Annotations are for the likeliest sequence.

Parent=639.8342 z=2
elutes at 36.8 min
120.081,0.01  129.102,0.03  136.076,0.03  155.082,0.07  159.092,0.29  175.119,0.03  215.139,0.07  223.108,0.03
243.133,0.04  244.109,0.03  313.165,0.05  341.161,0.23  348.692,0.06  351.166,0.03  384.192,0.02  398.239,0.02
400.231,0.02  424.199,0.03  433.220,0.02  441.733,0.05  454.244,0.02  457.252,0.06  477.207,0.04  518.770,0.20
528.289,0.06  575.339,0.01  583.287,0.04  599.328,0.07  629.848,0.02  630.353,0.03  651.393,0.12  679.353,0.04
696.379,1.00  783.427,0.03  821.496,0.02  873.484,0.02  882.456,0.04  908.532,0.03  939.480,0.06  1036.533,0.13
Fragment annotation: [(175.119, "y1"), (400.231, "y4"), (457.252, "y5"), (528.289, "y6"), (599.328, "y7"), (696.379, "y8"), (348.692, "y8^2"), (882.456, "y9"), (441.733, "y9^2"), (939.480, "y10"), (1036.533, "y11"), (518.770, "y11^2"), (243.133, "b2"), (583.287, "b5"), (679.353, "y8-NH3"), (433.220, "y9-NH3^2"), (215.139, "a2"), (155.082, "internal PG"), (244.109, "internal GW"), (341.161, "internal PGW"), (159.092, "Imm-W")]
Best candidate: LEPGWPAAGPGAR, 99%
Mods: none | Calculated monoisotopic mass: 1277.6517 Da | Precursor mass error: +1.7 ppm | Backbone bonds with an ion: 9 of 12 | Protein match: Fibroblast growth factor 3 (FGF3, P11487) | Species: Homo sapiens | Neutral mass: 1277.654 Da

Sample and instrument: Species sampled: Homo sapiens. The peptide ions were fragmented by HCD.